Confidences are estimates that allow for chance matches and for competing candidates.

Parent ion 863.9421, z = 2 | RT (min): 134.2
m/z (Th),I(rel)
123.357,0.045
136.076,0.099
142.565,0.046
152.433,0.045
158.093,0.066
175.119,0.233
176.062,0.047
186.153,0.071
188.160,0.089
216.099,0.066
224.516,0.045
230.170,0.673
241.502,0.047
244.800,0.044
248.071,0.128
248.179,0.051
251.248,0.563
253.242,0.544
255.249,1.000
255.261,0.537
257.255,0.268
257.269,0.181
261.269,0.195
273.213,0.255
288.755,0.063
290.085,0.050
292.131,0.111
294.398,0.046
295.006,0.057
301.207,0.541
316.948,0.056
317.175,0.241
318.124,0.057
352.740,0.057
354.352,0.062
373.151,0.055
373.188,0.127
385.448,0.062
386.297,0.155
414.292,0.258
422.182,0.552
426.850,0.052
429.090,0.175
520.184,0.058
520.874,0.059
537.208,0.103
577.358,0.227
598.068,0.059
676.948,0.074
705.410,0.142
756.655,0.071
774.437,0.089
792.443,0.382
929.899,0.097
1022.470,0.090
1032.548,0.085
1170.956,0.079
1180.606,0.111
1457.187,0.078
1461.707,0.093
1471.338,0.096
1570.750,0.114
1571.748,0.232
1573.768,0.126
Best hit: [TMT6plex]-ALYQSWVLDSC[Carbamidomethyl]R (almost certain, 99%)
Chemical formula: C74[13C]4H120N19[15N]O22S
Precursor mass error: -0.9 ppm
Bond coverage: 8 of 11
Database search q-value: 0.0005
From protein: NADPH--cytochrome P450 reductase (POR, A0A3Q2CN51)
Species: Cyprinodon variegatus
Precursor neutral mass: 1725.870 Da
Order not fixed by the main ion series: W6-L8, S10-C11
Assignments: {"Imm-Y": 136.076, "y1-NH3": 158.093, "y1": 175.119, "intact tag": 230.170, "a1": 273.213, "b1": 301.207, "y2-NH3": 318.124, "int(SWV)": 373.188, "a2": 386.297, "b2": 414.292, "y3": 422.182, "y4-NH3": 520.184, "y4": 537.208, "b3": 577.358, "b4": 705.410, "b5-H2O": 774.437, "b5": 792.443, "y8": 1022.470}

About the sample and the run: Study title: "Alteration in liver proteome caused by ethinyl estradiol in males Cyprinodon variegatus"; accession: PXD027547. The sample material stems from Cyprinodon variegatus. Recorded for this sample: run type: fraction series; material: liver; sex: male; TMT mix: 5 ethinyl estradiol 100 ng/L pools and 5 solvent control (DMSO) pools; time: 7 days exposure. Cleavage enzyme: trypsin. Instrument for these spectra: LTQ Orbitrap Elite.